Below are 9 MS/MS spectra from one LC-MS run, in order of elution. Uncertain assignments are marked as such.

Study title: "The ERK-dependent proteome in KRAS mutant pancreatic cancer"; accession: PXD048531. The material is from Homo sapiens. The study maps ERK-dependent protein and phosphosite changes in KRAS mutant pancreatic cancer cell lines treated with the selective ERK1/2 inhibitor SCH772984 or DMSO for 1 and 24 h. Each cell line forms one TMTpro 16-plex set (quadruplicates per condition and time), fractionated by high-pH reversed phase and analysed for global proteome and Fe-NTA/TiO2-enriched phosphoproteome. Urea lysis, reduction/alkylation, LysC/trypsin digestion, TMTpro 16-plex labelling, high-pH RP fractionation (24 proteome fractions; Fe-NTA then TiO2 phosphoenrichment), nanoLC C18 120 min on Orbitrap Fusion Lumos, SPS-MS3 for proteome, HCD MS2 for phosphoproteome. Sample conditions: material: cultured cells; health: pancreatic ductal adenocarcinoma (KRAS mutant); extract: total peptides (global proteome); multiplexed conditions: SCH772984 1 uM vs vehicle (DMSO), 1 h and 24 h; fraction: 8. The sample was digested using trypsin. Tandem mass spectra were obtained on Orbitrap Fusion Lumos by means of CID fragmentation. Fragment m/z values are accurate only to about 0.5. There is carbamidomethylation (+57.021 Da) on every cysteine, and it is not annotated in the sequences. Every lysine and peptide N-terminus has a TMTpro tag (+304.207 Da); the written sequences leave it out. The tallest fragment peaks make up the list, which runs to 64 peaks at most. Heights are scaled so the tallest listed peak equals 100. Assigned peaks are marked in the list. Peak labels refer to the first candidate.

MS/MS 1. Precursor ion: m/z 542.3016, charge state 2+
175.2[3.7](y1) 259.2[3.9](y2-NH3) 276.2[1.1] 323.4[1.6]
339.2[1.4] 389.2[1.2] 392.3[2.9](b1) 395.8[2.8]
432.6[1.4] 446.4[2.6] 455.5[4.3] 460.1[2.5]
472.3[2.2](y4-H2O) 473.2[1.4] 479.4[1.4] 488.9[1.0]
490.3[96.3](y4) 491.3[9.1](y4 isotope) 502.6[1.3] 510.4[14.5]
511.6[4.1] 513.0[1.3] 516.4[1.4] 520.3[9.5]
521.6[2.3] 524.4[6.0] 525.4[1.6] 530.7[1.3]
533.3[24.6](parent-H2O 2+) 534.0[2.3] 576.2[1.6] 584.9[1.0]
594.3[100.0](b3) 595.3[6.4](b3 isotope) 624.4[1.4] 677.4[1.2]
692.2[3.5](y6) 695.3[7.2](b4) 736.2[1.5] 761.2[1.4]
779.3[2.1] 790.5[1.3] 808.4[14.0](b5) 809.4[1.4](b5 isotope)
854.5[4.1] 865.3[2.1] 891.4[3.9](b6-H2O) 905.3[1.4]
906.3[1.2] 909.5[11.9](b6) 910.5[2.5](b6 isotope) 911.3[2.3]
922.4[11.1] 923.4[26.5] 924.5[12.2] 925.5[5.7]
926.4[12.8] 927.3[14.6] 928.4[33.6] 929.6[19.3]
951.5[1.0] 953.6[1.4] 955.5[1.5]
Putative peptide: SSDTLTR
Conf.: high, 99%
Other contenders: -
Molecular formula: C38[13C]7H79N11[15N]2O17

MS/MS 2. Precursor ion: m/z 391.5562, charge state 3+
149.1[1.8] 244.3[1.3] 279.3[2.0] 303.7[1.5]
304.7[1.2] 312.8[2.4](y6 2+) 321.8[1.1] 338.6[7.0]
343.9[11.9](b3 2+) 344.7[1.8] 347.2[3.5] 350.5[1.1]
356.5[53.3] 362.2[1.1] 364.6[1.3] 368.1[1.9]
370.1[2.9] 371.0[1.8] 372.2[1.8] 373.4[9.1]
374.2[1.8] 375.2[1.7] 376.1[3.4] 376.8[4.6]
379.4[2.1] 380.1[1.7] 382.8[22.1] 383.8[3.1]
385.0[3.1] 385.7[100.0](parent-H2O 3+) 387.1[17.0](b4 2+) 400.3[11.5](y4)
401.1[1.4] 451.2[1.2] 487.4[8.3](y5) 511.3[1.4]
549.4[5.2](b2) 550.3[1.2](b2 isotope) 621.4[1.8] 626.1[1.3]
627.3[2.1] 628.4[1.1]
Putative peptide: LMHSPAGR
Conf.: medium, 75%
Other contenders: -

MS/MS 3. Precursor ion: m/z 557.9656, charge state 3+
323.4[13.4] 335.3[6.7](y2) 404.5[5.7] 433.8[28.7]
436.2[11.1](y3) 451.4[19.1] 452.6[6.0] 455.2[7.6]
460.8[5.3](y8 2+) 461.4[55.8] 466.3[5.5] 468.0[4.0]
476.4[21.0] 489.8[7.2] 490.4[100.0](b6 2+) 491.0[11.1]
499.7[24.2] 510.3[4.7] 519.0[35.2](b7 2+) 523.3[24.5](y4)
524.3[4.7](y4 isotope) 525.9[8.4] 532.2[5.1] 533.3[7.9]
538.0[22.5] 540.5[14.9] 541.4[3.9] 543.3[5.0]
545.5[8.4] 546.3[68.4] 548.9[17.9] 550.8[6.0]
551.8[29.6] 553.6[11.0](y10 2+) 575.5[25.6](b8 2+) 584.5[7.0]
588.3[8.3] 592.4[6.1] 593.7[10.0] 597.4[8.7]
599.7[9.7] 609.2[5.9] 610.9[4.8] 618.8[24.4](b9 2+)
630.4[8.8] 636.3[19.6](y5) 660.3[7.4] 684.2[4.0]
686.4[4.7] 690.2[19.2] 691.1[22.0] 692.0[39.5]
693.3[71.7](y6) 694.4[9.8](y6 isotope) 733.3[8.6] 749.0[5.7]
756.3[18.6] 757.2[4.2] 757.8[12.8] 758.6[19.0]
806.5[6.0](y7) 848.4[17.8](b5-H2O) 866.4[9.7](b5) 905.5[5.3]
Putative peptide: YVGQNIGLSTCR
Conf.: high, 99%
Other contenders: -
Molecular formula: C65[13C]7H119N19[15N]2O22S
Protein match: NmrA-like family domain-containing protein 1 (NMRAL1, Q9HBL8)

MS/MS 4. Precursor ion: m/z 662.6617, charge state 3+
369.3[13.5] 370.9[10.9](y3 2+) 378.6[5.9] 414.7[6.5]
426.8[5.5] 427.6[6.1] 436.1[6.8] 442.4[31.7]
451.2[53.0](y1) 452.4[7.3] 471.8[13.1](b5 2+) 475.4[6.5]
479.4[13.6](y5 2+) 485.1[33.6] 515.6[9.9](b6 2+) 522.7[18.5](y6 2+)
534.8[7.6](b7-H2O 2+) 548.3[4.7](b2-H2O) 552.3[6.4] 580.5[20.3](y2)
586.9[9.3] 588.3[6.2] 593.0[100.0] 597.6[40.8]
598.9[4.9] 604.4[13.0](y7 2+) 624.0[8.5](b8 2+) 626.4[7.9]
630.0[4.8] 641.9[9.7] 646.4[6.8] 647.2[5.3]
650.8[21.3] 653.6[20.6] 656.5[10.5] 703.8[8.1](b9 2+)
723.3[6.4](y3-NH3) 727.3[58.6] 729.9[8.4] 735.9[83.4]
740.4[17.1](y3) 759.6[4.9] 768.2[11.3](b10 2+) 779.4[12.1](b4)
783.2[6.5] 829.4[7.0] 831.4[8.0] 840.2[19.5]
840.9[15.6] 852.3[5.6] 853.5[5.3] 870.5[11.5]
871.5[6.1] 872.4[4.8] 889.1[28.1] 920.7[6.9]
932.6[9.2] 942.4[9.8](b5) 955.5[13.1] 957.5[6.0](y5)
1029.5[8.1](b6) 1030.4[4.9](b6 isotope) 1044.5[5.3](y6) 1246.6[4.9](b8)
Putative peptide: NFVNYSGCCEK
Conf.: high, 99%
Other contenders: -
Molecular formula: C73[13C]14H134N18[15N]4O26S2
Protein match: E3 ubiquitin-protein ligase RNF34 (RNF34, Q969K3)

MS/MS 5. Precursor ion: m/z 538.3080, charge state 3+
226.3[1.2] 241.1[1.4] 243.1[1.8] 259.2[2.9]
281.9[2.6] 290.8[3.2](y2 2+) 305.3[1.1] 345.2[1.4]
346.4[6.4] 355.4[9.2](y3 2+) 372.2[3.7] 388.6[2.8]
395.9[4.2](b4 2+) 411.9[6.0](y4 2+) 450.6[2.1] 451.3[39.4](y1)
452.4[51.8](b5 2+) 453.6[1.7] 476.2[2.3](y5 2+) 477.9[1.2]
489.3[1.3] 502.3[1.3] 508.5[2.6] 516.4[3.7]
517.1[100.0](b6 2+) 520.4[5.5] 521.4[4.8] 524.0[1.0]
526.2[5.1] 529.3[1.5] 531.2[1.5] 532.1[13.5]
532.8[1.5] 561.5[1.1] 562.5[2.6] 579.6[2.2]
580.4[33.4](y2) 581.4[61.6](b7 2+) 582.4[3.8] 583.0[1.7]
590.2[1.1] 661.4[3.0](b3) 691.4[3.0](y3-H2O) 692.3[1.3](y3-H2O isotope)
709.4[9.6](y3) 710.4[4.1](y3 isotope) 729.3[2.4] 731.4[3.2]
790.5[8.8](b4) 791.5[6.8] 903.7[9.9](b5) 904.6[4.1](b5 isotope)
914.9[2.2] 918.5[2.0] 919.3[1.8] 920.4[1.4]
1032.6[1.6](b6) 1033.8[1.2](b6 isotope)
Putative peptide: NLEELEEK via the M+1 peak
Conf.: fairly high, 90%
Other contenders: -
Molecular formula: C58[13C]14H120N12[15N]4O24

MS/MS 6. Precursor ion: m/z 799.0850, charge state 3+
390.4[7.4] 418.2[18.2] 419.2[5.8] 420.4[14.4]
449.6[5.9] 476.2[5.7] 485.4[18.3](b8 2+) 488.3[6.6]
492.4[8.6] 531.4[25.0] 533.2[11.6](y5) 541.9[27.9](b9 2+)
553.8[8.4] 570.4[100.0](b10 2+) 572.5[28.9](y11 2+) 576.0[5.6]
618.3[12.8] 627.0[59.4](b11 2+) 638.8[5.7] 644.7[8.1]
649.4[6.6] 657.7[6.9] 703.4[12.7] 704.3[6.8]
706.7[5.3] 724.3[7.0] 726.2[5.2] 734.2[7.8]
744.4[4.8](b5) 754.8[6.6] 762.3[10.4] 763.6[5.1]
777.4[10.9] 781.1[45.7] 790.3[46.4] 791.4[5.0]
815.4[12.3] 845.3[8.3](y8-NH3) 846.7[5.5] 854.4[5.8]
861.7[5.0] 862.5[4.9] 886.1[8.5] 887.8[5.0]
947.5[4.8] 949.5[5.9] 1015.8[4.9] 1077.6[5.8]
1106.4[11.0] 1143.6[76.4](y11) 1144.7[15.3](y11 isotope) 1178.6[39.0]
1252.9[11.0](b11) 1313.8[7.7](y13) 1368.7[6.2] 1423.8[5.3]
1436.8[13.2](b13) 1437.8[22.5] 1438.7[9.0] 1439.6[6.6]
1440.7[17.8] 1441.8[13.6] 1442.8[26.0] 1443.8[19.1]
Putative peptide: AEAPAGPALGLPSPEAESGVDR
Conf.: fairly high, 90%
Other contenders: -
Molecular formula: C97[13C]7H168N26[15N]2O36
Protein match: Nuclear cap-binding protein subunit 3 (NCBP3, Q53F19)

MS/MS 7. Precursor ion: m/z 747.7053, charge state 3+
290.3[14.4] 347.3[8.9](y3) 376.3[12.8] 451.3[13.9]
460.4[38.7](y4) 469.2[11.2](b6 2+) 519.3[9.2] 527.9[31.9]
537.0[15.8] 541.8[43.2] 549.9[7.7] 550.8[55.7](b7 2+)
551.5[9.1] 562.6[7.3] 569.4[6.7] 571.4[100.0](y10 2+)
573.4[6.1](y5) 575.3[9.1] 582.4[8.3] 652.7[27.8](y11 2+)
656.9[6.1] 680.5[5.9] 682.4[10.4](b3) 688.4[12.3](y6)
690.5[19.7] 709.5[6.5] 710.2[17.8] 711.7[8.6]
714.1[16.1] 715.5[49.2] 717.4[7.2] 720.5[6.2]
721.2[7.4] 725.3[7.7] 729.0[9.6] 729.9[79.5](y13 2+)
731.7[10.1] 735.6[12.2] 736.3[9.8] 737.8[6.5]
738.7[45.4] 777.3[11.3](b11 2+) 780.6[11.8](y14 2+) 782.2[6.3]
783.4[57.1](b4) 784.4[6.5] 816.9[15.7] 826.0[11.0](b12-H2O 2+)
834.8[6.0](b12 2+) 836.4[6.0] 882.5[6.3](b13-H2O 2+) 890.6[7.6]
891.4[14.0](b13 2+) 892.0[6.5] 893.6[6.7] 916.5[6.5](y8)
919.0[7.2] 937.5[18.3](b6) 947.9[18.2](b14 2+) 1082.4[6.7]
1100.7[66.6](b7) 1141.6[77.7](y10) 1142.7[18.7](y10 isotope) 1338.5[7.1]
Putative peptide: ETM(+15.99)TPGYPQDLDIIDGR
Conf.: high, 99%
Other contenders: -
Molecular formula: C90[13C]7H154N22[15N]2O34S
Protein match: Tensin-3 (TNS3, Q68CZ2)

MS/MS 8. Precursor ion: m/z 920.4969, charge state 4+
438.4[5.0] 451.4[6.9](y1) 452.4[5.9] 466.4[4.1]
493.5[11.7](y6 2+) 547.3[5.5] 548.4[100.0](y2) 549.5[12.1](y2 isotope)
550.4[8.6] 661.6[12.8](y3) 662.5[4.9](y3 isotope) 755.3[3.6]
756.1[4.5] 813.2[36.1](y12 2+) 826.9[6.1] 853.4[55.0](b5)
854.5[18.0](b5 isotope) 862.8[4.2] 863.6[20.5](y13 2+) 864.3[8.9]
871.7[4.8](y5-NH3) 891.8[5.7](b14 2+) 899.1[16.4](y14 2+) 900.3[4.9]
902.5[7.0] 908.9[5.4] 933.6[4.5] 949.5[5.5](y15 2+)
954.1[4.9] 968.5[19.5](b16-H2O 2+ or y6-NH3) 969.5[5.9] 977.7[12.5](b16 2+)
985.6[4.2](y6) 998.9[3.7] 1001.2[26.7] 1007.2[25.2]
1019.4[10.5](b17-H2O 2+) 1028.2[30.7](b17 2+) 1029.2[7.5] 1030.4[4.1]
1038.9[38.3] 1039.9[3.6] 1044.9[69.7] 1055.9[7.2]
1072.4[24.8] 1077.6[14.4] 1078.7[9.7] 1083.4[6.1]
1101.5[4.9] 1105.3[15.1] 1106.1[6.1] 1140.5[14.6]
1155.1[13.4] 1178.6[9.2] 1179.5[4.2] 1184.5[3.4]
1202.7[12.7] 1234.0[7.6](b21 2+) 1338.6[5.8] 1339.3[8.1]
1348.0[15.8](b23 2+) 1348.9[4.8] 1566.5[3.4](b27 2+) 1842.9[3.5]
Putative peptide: FSNSIPQSQTGNSETATPTNVDLPQVIPK
Conf.: fairly high, 90%
Other contenders: -
Molecular formula: C148[13C]14H262N38[15N]4O54
Protein match: 28S rRNA (cytosine(4447)-C(5))-methyltransferase (NOP2, P46087)

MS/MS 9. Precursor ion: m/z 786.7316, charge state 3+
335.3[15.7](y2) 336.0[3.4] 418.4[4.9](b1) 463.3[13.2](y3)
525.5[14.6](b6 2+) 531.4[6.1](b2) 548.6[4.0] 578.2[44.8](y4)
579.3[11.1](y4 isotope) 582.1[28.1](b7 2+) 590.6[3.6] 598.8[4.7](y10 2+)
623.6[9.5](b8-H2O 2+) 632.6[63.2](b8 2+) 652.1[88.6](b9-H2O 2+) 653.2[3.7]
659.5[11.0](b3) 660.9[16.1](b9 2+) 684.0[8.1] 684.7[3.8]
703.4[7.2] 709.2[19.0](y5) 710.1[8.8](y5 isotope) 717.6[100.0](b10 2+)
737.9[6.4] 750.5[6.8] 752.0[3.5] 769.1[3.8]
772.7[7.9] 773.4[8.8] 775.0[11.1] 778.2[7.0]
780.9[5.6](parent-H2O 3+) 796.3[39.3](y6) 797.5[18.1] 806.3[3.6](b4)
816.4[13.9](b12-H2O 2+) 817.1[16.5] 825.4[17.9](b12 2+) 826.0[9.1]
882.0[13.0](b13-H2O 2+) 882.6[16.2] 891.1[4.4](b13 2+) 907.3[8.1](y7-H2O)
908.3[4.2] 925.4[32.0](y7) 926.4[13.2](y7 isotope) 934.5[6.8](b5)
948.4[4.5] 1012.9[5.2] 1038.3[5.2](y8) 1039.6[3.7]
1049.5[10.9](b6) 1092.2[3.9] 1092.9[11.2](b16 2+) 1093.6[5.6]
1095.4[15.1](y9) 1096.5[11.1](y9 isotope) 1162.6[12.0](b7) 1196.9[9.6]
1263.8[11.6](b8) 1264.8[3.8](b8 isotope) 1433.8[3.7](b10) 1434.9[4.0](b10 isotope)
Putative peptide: LLQFQDLTGIESMDQCR
Conf.: high, 99%
Other contenders: -
Molecular formula: C94[13C]7H165N25[15N]2O33S2
Protein match: FAS-associated factor 2 (FAF2, Q96CS3)